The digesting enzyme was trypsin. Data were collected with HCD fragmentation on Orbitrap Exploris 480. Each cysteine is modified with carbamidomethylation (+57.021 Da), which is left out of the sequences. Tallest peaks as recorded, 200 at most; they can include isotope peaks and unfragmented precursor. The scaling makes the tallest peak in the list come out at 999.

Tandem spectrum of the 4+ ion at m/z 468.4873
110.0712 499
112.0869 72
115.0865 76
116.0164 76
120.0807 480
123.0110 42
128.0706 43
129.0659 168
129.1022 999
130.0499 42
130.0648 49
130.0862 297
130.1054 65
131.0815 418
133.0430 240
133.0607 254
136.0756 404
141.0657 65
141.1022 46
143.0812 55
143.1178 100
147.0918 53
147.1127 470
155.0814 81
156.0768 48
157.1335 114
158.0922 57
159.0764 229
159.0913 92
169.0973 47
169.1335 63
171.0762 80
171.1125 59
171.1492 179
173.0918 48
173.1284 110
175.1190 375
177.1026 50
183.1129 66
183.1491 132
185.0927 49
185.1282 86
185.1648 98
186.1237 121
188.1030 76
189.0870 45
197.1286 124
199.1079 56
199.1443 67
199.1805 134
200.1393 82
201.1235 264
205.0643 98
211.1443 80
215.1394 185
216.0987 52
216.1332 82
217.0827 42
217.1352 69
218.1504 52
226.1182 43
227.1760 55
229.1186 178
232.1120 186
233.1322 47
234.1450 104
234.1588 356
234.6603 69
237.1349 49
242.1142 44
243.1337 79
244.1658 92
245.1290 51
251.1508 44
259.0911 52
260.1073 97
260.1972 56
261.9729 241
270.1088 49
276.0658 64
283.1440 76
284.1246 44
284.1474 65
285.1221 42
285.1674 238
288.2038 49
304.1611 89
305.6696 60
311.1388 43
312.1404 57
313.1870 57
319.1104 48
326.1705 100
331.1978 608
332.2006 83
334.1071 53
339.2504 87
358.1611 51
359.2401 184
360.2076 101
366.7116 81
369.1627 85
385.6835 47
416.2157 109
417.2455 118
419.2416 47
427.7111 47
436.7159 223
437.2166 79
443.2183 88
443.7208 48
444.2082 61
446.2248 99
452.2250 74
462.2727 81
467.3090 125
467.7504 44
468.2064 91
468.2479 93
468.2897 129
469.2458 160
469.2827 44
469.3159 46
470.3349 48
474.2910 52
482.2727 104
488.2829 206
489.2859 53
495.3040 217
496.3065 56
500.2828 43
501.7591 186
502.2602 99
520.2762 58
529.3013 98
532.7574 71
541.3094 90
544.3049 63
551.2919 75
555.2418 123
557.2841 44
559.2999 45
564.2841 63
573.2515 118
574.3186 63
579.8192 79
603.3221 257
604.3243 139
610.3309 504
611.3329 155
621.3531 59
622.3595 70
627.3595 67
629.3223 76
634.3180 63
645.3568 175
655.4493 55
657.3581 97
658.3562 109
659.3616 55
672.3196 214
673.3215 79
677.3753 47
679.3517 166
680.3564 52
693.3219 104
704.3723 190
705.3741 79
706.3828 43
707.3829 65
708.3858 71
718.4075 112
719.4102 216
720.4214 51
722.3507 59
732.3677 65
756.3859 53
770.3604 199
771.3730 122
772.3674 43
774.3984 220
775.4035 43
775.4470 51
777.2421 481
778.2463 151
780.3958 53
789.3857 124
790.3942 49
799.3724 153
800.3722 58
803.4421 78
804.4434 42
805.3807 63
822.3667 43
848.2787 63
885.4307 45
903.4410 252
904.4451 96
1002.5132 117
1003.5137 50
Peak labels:
m/z 147.1127: y1
m/z 234.1450: y2
m/z 331.1978: y3
m/z 446.2248: y4
m/z 574.3186: y5
m/z 645.3568: y6
m/z 774.3984: y7
m/z 903.4410: y8
m/z 452.2250: y8++
m/z 1002.5132: y9
m/z 501.7591: y9++
m/z 551.2919: y10++
m/z 129.0659: b2
m/z 285.1674: b3
m/z 495.3040: b5
m/z 610.3309: b6
m/z 305.6696: b6++
m/z 770.3604: b7
m/z 385.6835: b7++
m/z 129.1022: y1-H2O
m/z 130.0862: y1-NH3
m/z 216.1332: y2-H2O
m/z 313.1870: y3-H2O
m/z 756.3859: y7-H2O
m/z 885.4307: y8-H2O
m/z 443.2183: y8-H2O++
m/z 467.3090: a5
m/z 326.1705: int PID
m/z 358.1611: int VEE
m/z 444.2082: int EAKD
m/z 482.2727: int RPID
m/z 112.0869: imm R-NH3
m/z 133.0430: imm C(cam)
m/z 332.2006: y3 isotope
m/z 443.7208: y8-H2O++ isotope
m/z 496.3065: b5 isotope
m/z 502.2602: y9++ isotope
m/z 611.3329: b6 isotope
m/z 775.4035: y7 isotope
m/z 904.4451: y8 isotope
m/z 1003.5137: y9 isotope
Top candidate: GARPIDCVVEEAKDPSK
Probability: 99%
Competing matches: none close
Mods: only the fixed ones
Elemental formula: C78H131N23O28S
Mass error: -2.9 ppm
Share of listed intensity explained: 30%
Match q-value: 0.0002
Neutral mass: 1869.920 Da
Order not shown by the fragments: G1-A2, P4-I5